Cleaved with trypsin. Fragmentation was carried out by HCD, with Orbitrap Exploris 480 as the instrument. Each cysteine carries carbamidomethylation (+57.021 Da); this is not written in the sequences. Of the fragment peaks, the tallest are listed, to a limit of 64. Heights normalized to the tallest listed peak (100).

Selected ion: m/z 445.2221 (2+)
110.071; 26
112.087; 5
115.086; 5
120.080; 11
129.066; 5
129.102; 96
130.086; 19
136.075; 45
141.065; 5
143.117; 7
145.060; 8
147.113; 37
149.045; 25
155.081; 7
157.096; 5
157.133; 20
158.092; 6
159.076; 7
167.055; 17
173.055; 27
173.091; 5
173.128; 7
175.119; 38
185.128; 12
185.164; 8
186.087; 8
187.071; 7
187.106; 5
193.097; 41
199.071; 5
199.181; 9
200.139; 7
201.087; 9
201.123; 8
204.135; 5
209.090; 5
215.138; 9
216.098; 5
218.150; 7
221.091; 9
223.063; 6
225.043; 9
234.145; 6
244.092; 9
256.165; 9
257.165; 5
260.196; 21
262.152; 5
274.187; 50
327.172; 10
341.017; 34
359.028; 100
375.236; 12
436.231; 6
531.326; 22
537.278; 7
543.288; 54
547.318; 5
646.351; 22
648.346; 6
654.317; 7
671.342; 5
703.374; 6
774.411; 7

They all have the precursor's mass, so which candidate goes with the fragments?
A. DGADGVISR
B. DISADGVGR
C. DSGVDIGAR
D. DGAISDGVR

A, i.e. DGADGVISR. Matched b and y ions per candidate: 8 for A, 2 for B, 2 for C and 6 for D.

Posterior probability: 0.99
Peaks accounted for:
| m/z | ion |
|---|---|
| 175.12 | y1 |
| 262.15 | y2 |
| 375.24 | y3 |
| 531.33 | y5 |
| 646.35 | y6 |
| 774.41 | y8 |
| 173.06 | b2 |
| 244.09 | b3 |
| 158.09 | y1-NH3 |
| 257.17 | y5-H2O++ |
| 145.06 | a2 |
| 216.10 | a3 |
| 112.09 | imm. R-NH3 |